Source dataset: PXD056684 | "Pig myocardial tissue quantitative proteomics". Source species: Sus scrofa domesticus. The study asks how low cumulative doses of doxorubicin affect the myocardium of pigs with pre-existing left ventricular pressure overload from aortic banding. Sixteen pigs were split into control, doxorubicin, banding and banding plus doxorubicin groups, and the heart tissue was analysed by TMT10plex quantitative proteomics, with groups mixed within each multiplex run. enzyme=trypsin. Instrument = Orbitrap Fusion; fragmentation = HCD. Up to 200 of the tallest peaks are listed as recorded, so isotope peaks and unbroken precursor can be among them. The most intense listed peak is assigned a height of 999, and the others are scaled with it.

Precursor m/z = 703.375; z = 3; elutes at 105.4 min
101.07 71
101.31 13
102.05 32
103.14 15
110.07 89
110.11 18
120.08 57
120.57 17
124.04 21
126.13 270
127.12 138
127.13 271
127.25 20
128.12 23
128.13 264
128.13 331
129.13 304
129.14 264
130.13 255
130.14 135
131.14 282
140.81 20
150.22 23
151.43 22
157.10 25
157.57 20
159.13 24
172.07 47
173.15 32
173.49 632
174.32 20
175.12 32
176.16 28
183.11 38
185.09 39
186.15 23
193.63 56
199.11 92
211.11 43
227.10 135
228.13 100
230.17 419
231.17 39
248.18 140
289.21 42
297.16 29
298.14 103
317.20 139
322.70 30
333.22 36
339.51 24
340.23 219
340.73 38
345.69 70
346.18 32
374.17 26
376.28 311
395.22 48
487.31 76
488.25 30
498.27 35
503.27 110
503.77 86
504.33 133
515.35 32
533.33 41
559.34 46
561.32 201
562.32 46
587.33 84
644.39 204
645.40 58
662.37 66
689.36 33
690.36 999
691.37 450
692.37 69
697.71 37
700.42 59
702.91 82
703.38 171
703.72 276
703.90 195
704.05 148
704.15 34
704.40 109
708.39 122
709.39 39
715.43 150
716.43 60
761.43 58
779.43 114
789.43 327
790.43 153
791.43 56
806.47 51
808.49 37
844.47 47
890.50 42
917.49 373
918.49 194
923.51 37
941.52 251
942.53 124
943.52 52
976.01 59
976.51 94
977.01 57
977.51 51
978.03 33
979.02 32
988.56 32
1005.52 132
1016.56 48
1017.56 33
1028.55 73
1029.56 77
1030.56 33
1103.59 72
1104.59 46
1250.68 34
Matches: {"(tmt)-SPFEVQVSPEAGM(ox)QK(tmt)": "99%"}
Molecular formula: C87[13C]8H152N20[15N]2O29S | Intensity explained: 71% | Bonds covered: 11 of 14 | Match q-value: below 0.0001 | Measured neutral mass: 2107.103 Da | Order taken from the database: P2-F3, P9-E10, G12-M13
Peak identities:
| m/z | ion |
|---|---|
| 101.07 | immonium Q |
| 102.05 | immonium E |
| 120.08 | immonium F |
| 126.13 | reporter ion |
| 127.12 | reporter ion |
| 127.13 | reporter ion |
| 128.12 | reporter ion |
| 128.13 | reporter ion |
| 128.13 | reporter ion |
| 129.13 | reporter ion |
| 129.14 | reporter ion |
| 130.13 | reporter ion |
| 130.14 | reporter ion |
| 131.14 | reporter ion |
| 157.10 | int SP-CO |
| 185.09 | int SP |
| 199.11 | int PE-CO |
| 227.10 | int PE |
| 228.13 | int VQ |
| 230.17 | intact tag |
| 231.17 | intact tag isotope |
| 289.21 | a1 |
| 298.14 | int PEA |
| 317.20 | b1 |
| 374.17 | int PFE |
| 376.28 | y1 |
| 487.31 | y2-NH3 |
| 503.27 | y7 2+ |
| 503.77 | y7 2+ isotope |
| 504.33 | y2 |
| 533.33 | a3 |
| 561.32 | b3 |
| 562.32 | b3 isotope |
| 644.39 | y4-CH4SO |
| 645.40 | y4-CH4SO isotope |
| 662.37 | a4 |
| 690.36 | b4 |
| 691.37 | b4 isotope |
| 692.37 | b4 2nd isotope |
| 708.39 | y4 |
| 709.39 | y4 isotope |
| 715.43 | y5-CH4SO |
| 716.43 | y5-CH4SO isotope |
| 761.43 | a5 |
| 779.43 | y5 |
| 789.43 | b5 |
| 790.43 | b5 isotope |
| 791.43 | b5 2nd isotope |
| 844.47 | y6-CH4SO |
| 917.49 | b6 |
| 918.49 | b6 isotope |
| 941.52 | y7-CH4SO |
| 942.53 | y7-CH4SO isotope |
| 988.56 | a7 |
| 1005.52 | y7 |
| 1016.56 | b7 |
| 1017.56 | b7 isotope |
| 1028.55 | y8-CH4SO |
| 1029.56 | y8-CH4SO isotope |
| 1030.56 | y8-CH4SO 2nd isotope |
| 1103.59 | b8 |
| 1104.59 | b8 isotope |